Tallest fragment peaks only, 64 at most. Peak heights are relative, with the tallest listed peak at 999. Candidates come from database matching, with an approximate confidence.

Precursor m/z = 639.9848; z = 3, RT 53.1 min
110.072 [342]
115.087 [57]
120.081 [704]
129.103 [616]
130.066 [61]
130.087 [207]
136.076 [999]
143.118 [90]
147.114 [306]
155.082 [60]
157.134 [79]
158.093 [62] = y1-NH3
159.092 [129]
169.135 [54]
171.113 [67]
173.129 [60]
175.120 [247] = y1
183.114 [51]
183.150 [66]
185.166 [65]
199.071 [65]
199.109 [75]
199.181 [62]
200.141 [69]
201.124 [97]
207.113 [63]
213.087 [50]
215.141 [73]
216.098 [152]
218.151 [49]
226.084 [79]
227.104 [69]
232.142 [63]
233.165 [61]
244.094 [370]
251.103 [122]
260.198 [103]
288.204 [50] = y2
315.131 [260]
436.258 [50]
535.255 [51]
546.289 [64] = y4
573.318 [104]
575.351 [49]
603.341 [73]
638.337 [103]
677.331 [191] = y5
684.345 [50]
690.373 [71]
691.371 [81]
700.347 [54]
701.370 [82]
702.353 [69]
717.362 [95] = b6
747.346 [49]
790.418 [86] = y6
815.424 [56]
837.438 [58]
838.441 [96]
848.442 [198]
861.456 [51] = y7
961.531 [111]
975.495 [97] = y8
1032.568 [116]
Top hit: KTMEINPENAIMEELR
Posterior probability: 90%
PTMs: none | Formula: C80H136N22O28S2 | Error: -0.5 ppm | Cleavages seen: 8 of 15 | Neutral mass: 1916.933 Da | Residues the ladder does not order: K1-N6, P7-E8

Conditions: Protease used: trypsin. The spectra were recorded with HCD fragmentation.